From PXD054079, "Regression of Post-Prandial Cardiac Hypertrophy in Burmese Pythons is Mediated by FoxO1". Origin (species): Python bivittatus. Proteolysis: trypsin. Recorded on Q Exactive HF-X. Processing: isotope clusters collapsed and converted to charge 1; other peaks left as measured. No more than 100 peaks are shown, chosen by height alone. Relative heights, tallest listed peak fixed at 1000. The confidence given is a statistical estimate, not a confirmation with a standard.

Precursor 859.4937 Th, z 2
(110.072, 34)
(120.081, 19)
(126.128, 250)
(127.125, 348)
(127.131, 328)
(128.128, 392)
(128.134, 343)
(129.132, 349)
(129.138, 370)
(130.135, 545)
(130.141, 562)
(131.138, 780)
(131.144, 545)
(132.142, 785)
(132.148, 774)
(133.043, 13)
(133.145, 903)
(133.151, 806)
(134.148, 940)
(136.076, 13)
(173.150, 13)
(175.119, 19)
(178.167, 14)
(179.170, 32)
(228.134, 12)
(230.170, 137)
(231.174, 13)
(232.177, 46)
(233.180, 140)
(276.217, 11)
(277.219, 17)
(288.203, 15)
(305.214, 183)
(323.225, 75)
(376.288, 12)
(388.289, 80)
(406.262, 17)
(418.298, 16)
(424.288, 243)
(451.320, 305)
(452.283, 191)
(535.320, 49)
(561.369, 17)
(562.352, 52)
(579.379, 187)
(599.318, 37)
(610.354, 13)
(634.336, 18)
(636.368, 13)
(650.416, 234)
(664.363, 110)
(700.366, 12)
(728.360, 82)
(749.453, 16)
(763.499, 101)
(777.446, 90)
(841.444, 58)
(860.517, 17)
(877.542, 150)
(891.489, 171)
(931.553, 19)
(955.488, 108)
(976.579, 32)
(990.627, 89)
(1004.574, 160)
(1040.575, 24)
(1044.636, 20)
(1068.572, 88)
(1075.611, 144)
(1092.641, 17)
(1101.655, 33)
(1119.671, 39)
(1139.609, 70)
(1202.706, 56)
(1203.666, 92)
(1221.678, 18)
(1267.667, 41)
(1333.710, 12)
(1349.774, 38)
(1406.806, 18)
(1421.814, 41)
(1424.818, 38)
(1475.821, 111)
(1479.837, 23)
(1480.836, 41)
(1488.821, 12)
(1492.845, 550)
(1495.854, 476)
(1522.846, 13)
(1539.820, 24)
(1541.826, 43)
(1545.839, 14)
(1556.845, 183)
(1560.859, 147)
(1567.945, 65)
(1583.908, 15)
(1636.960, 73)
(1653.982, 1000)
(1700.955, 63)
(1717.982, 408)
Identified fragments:
- y1, 451.320
- y2, 579.379
- y3, 650.416
- y4, 763.499
- y5, 877.542
- y6, 990.627
- y7, 1119.671
- b1, 452.283
- b2, 599.318
- b3, 728.360
- b4, 841.444
- b5, 955.488
- b6, 1068.572
- b7, 1139.609
- b8, 1267.667
- y2-H2O, 561.369
- y2-NH3, 562.352
- y7-H2O, 1101.655
- y8-CH4SO, 1202.706
- b2-CH4SO, 535.320
- b3-CH4SO, 664.363
- b4-CH4SO, 777.446
- b5-CH4SO, 891.489
- b6-CH4SO, 1004.574
- b7-CH4SO, 1075.611
- b8-CH4SO, 1203.666
- a1, 424.288
- a3, 700.366
- a6, 1040.575
- parent, 1717.982
- imm F, 120.081
- cleaved tag, 305.214
- reporter ion, 126.128
- reporter ion, 127.125
- reporter ion, 127.131
- reporter ion, 128.128
- reporter ion, 128.134
- reporter ion, 129.132
- reporter ion, 129.138
- reporter ion, 130.135
- reporter ion, 130.141
- reporter ion, 131.138
- reporter ion, 131.144
- reporter ion, 132.142
- reporter ion, 132.148
- reporter ion, 133.145
- reporter ion, 133.151
- reporter ion, 134.148
Leading candidate: [TMTpro]-FM[Oxidation]ELNLAQK[TMTpro] - firm
Modifications: a TMTpro tag on the N-terminus, oxidation on M2 and a TMTpro tag on K9 | Formula: C65[13C]14H130N14[15N]4O21S | Error: -0.1 ppm | Bond coverage: 8 of 8 | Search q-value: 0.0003 | From protein: Prefoldin subunit 3 (VBP1, A0A9F2QZ83) | Position in protein: 37-45 | Observed mass: 1716.973 Da